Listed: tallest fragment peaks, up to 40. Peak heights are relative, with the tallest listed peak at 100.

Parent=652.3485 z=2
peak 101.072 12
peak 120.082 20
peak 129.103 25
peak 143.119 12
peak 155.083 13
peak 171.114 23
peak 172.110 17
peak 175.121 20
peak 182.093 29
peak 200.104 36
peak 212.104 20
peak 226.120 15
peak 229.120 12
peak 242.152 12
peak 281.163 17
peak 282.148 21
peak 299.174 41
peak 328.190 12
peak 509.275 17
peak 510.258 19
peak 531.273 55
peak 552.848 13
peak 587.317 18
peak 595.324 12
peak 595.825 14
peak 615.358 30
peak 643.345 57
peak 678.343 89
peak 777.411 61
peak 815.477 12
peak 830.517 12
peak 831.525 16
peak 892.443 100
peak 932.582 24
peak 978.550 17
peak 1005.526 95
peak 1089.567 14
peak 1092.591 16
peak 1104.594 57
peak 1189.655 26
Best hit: QAVLDVFGPMAR
Certainty: 99%
Calculated mass: 1302.6754 Da
Matched intensity: 74%
Cleavages seen: 7 of 11
From protein: histidine kinase (C3Y92_16535, A0A4V0YR68)
Protein positions: 595-606
Fragment annotation:
y8	892.44
y9	1005.53
y6	678.34
y7	777.41
y10	1104.59
precursor-H2O++	643.35
y5	531.27
b3	299.17
b2	200.10
b2-H2O	182.09
AV internal	171.11
b3-NH3	282.15
y1	175.12
imm. F	120.08
b5-NH3	510.26
b3-H2O	281.16
b5-H2O	509.28
a2	172.11
GP internal	155.08
a1	101.07
VLD internal	328.19
AV-CO internal	143.12
LD internal	229.12

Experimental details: Conditions of this sample: material: cells; genotype: wild type; treatment: electron donor: methanol; dose: 20 mM; medium: sulfate basal medium with cobalt and vitamin B12; time: mid-exponential phase. The digesting enzyme was trypsin. Instrument: Orbitrap Exploris 480, HCD.